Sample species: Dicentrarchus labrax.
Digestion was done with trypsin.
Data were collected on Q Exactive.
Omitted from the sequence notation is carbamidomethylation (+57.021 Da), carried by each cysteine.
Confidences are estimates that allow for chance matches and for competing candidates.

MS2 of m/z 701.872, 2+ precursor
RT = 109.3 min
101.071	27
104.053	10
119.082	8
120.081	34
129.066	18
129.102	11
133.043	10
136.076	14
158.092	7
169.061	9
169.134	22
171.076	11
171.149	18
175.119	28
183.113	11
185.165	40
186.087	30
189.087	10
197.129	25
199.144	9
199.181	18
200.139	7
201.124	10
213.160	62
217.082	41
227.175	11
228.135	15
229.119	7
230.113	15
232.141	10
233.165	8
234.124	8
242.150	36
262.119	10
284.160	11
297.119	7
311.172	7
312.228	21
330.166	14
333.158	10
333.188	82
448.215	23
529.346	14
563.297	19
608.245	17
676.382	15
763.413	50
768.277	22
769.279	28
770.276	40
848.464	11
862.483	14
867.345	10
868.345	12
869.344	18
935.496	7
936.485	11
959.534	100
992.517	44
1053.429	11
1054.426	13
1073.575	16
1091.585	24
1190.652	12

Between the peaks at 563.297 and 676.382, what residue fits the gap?
Measured gap 113.085 versus residue mass 113.084: a match to leucine or isoleucine (L/I).

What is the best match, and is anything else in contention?
TDLNPVSLSMLGR
Assignment confidence: 99%
Competing matches: none in contention

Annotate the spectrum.
m/z 175.119: y1+
m/z 232.141: y2+
m/z 563.297: y5+
m/z 676.382: y6+
m/z 763.413: y7+
m/z 862.483: y8+
m/z 959.534: y9+
m/z 1073.575: y10+
m/z 217.082: b2+
m/z 330.166: b3+
m/z 158.092: y1-NH3+
m/z 189.087: a2+
m/z 284.160: int(PVS)
m/z 311.172: int(NPV)
m/z 104.053: imm. M

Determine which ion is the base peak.
Identity of m/z 959.534: y9+ - the last 9 residues (PVSLSMLGR), charge 1+.